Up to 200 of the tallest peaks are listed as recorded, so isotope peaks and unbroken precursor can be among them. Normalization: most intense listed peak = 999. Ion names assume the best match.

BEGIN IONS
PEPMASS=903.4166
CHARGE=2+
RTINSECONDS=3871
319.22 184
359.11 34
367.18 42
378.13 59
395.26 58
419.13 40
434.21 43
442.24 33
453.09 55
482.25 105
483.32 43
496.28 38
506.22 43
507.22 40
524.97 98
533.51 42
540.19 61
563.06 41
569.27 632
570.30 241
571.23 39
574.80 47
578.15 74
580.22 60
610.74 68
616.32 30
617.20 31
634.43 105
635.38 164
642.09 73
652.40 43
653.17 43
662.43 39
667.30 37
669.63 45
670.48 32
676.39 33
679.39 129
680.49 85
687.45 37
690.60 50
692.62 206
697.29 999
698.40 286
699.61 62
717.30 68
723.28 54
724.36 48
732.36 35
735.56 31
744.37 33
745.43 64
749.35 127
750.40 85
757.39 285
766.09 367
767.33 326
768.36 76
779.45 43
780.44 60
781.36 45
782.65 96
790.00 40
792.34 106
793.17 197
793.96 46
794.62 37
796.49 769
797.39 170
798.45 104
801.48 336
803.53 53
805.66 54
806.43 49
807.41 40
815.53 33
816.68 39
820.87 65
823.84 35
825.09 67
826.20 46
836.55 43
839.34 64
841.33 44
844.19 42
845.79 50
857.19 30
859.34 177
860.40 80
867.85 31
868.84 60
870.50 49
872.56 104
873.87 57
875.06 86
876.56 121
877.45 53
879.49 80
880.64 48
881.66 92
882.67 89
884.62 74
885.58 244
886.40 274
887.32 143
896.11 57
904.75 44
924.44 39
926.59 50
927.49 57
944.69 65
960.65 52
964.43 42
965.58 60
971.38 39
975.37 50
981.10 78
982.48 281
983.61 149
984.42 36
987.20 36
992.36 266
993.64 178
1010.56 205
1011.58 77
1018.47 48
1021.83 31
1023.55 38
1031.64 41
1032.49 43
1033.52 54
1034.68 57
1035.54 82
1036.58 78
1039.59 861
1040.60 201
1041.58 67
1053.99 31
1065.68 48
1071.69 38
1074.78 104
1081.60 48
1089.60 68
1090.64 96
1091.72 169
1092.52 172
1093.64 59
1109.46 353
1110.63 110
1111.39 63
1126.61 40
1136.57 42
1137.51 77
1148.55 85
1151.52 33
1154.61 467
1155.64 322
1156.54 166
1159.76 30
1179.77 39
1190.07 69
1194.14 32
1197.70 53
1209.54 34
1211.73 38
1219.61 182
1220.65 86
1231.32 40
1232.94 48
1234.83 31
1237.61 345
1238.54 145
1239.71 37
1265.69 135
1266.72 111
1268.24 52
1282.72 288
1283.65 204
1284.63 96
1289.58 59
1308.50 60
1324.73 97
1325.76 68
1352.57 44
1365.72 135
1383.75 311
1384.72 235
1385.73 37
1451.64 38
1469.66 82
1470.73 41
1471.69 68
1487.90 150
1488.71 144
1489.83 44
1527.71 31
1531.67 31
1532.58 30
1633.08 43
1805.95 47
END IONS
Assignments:
mz,ion
319.22,y3
482.25,y4
569.27,y5
697.29,y6
796.49,y7
982.48,y8
1039.59,y9
1282.72,y11
1383.75,y12
692.62,y12²⁺
766.09,y13²⁺
801.48,y14²⁺
875.06,y15²⁺
1010.56,b9
1109.46,b10
1237.61,b11
1324.73,b12
679.39,y6-H2O
779.45,y7-NH3
1136.57,y10-NH3
1265.69,y11-NH3
1365.72,y12-H2O
506.22,b5-H2O
635.38,b6-H2O
749.35,b7-H2O
992.36,b9-H2O
1092.52,b10-NH3
1219.61,b11-H2O
1469.66,b13-H2O
1527.71,b14-NH3
395.26,a4
496.28,a5
483.32,y4 isotope
570.30,y5 isotope
698.40,y6 isotope
797.39,y7 isotope
983.61,y8 isotope
1011.58,b9 isotope
1040.60,y9 isotope
1093.64,b10-NH3 isotope
1110.63,b10 isotope
1220.65,b11-H2O isotope
1238.54,b11 isotope
1266.72,y11-NH3 isotope
1283.65,y11 isotope
1325.76,b12 isotope
1384.72,y12 isotope
Sequences that fit: {"GFAFTENGWVQSYGSR": "99%"}
Chemical formula: C82H112N22O25
Mass error: +1.0 ppm
Intensity explained: 49%
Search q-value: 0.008
Neutral mass: 1804.819 Da

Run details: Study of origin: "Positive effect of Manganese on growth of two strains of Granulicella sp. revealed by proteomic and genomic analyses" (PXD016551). Organism(s): Granulicella sp. Cells bead-beaten in TE buffer, cytosolic proteins separated by SDS-PAGE, lanes cut into 10 slices, in-gel trypsin digestion; EASY-nLC II 76 min gradient, LTQ Orbitrap Velos, data-dependent top-20 CID, positive mode. The sample: strain: WH15; genome: CP042596; material: cells (cytosolic protein extract); time: day 4 of growth; medium: PSYL5 medium. The peptides result from digestion with trypsin. For these measurements the instrument was LTQ Orbitrap Velos and fragmentation was done by CID. Fragments were measured at unit resolution, so match them within 0.5 m/z.